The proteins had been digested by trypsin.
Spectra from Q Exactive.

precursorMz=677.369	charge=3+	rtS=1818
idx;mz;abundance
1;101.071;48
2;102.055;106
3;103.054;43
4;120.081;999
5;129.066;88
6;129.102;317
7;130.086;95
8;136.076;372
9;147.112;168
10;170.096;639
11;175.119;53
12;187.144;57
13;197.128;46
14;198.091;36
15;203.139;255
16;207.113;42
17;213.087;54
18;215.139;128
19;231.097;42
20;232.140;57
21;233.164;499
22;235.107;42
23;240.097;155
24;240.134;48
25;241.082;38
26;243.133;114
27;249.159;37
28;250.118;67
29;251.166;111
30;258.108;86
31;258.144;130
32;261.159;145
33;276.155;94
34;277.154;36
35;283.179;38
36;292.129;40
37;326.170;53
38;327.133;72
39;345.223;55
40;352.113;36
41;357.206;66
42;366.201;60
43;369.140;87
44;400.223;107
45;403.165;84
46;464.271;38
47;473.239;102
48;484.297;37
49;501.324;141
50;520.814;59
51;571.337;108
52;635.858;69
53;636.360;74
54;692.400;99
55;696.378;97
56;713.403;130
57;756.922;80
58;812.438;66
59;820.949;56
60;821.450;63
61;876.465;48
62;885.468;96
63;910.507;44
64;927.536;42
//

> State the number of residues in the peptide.
17 residues long.

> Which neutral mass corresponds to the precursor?
Take the m/z, subtract 1.00728, multiply what remains by 3, and you get 2029.085 Da.

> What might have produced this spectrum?
FLEQELETITIPDLRGR
Confidence: 99%

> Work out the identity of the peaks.
101.07 = immonium Q; 102.06 = immonium E; 120.08 = immonium F; 175.12 = y1; 187.14 = internal TI-CO; 197.13 = internal TI-H2O; 213.09 = internal PD; 215.14 = internal TI; 231.10 = internal ET; 232.14 = y2; 233.16 = a2; 240.10 = internal EQ-H2O; 243.13 = internal LE; 251.17 = y4(2+); 258.11 = internal EQ; 261.16 = b2; 326.17 = internal IPD; 357.21 = y6(2+); 464.27 = y8(2+); 484.30 = y4-NH3; 501.32 = y4; 520.81 = y9(2+); 571.34 = y10(2+); 635.86 = y11(2+); 636.36 = y11(2+) 13C; 692.40 = y12(2+); 696.38 = y6-NH3; 713.40 = y6; 756.92 = y13(2+); 812.44 = y14-NH3(2+); 820.95 = y14(2+); 821.45 = y14(2+) 13C; 876.47 = y15-H2O(2+); 885.47 = y15(2+); 910.51 = y8-NH3; 927.54 = y8